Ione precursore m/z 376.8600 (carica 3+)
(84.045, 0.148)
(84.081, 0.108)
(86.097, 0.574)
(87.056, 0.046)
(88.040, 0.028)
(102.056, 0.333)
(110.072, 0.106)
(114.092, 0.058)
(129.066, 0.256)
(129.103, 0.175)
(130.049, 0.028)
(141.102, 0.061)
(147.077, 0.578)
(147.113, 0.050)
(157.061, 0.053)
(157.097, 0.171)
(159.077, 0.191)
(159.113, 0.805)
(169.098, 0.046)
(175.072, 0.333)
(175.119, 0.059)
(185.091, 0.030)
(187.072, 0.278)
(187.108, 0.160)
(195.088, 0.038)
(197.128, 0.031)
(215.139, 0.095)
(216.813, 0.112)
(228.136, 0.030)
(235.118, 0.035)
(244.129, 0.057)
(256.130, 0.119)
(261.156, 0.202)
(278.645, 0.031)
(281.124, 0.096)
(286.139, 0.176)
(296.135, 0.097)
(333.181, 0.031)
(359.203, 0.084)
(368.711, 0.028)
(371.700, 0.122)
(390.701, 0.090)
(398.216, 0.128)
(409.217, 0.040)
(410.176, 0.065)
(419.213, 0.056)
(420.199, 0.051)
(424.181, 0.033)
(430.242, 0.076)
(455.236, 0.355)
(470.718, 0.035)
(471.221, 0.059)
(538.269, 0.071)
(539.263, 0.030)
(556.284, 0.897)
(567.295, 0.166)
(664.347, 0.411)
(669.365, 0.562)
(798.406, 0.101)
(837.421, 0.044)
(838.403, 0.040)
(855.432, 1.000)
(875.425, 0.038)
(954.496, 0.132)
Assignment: SSVGEITGHNK (confidence 0.99)
Mods: none; Calculated mass: 1127.5571 Da; Precursor error: +0.9 ppm; Bonds covered: 9 of 10; Residues whose order the peaks leave open: none
Peak annotations: immonium E-18 at 84.045 | immonium K-17 at 84.081 | immonium L/I at 86.097 | immonium N at 87.056 | immonium E at 102.056 | immonium H at 110.072 | y1-18 at 129.103 | a2 at 147.077 | y1 at 147.113 | b2-18 at 157.061 | internal VG at 157.097 | internal TG at 159.077 | internal SV-28 at 159.113 | internal SV-18 at 169.098 | b2 at 175.072 | internal GE at 187.072 | internal SV at 187.108 | internal GH at 195.088 | internal IT-18 at 197.128 | internal IT at 215.139 | y2-17 at 244.129 | b3-18 at 256.130 | y2 at 261.156 | y5^2 at 278.645 | internal VGE at 286.139 | internal TGH at 296.135 | y7-18^2 at 390.701 | y3 at 398.216 | internal ITGH at 409.217 | internal TGHN at 410.176 | y8-18^2 at 419.213 | y4 at 455.236 | y5-18 at 538.269 | y5 at 556.284 | y6 at 669.365 | y7 at 798.406 | y8-18 at 837.421 | y8-17 at 838.403 | y8 at 855.432 | y9 at 954.496

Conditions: Sampled organism(s): Homo sapiens. Recorded for this sample: extract: MHC class I immunoprecipitated peptides. No digest: the peptides were measured without adding a protease. Run on orbitrap.